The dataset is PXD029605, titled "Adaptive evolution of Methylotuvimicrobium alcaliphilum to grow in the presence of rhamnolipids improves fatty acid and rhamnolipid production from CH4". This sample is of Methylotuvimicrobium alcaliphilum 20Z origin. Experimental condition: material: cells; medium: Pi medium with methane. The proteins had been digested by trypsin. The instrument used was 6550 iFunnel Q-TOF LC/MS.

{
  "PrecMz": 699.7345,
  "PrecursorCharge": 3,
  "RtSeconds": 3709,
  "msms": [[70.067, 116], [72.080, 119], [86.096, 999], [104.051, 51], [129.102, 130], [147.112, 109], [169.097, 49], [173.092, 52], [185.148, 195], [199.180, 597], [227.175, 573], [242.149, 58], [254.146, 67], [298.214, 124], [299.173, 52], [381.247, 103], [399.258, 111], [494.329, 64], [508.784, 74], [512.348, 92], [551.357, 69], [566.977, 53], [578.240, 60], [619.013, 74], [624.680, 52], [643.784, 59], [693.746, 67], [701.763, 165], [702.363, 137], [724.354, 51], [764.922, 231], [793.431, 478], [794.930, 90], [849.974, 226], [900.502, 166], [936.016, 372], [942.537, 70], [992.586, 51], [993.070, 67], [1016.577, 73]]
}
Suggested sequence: ILATLGPATDKPGVLENLFK (confidence 90%)
Modifications: none | Formula: C97H161N23O28 | Precursor error: -3.1 ppm | Intensity explained: 76% | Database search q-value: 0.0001 | Precursor neutral mass: 2096.182 Da
Peak identities: 70.07 is Imm-P; 72.08 is Imm-V; 86.10 is Imm-L/I; 129.10 is y1-H2O; 147.11 is y1; 169.10 is internal PA; 173.09 is internal AT; 199.18 is a2; 227.18 is b2; 298.21 is b3; 381.25 is b4-H2O; 399.26 is b4; 494.33 is b5-H2O; 512.35 is b5; 551.36 is b6-H2O; 764.92 is y14²⁺; 793.43 is y15²⁺; 849.97 is y16²⁺; 900.50 is y17²⁺; 936.02 is y18²⁺; 1016.58 is y9